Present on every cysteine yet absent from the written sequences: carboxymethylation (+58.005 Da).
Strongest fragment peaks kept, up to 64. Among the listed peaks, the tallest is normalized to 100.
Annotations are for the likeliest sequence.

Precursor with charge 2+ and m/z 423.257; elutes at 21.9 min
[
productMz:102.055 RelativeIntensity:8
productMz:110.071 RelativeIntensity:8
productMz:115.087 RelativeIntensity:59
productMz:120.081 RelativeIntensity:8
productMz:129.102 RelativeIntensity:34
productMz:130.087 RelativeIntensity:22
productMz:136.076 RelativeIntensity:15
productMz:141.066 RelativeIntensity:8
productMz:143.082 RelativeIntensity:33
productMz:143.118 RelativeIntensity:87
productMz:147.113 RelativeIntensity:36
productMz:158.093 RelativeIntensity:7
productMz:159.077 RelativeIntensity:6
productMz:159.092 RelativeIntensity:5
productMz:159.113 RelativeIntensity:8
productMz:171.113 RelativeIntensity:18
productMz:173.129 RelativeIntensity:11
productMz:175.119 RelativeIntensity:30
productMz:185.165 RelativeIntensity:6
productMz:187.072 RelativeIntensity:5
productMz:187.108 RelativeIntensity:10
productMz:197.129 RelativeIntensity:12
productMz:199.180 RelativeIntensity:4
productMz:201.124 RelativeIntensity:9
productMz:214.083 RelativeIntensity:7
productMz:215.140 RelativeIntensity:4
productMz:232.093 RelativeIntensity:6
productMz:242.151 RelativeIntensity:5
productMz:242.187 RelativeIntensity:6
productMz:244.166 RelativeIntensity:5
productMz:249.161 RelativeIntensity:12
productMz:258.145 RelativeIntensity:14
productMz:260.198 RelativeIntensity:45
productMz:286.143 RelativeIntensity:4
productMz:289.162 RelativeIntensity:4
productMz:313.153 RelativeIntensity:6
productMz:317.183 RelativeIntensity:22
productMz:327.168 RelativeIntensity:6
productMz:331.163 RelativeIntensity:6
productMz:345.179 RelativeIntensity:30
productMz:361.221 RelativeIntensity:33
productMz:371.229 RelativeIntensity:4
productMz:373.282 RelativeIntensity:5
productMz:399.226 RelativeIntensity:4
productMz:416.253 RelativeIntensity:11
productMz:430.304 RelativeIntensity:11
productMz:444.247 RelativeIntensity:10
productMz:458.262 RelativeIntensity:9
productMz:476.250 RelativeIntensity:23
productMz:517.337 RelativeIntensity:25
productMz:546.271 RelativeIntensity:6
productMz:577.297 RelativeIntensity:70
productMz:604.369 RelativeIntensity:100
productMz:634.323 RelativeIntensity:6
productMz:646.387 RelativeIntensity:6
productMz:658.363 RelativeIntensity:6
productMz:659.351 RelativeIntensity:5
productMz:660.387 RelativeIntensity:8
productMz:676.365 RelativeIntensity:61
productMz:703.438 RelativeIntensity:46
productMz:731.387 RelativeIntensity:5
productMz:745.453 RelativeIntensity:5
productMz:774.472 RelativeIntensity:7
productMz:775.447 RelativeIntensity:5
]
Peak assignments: 147.11 y1; 260.20 y2; 373.28 y3; 430.30 y4; 517.34 y5; 604.37 y6; 703.44 y7; 774.47 y8; 143.08 b2; 242.15 b3; 129.10 y1-H2O; 130.09 y1-NH3; 242.19 y2-H2O; 115.09 a2; 214.08 int SSG-H2O; 232.09 int SSG; 258.15 int AVS; 331.16 int VSSG; 345.18 int AVSS; 371.23 int SGII
Assignment: AAVSSGIIK
Reliability: confident, 99%
Not ruled out: n/a
PTMs: none
Calculated mass: 844.5018 Da
Matched intensity: 45%
Bond coverage: 8 of 8
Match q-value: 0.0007
Precursor neutral mass: 844.499 Da

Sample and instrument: The sample under study is from Sus scrofa. Experimental condition: material: vocal fold; treatment: decellularized. Enzyme used for proteolysis: trypsin. The peptides were measured on Orbitrap Fusion.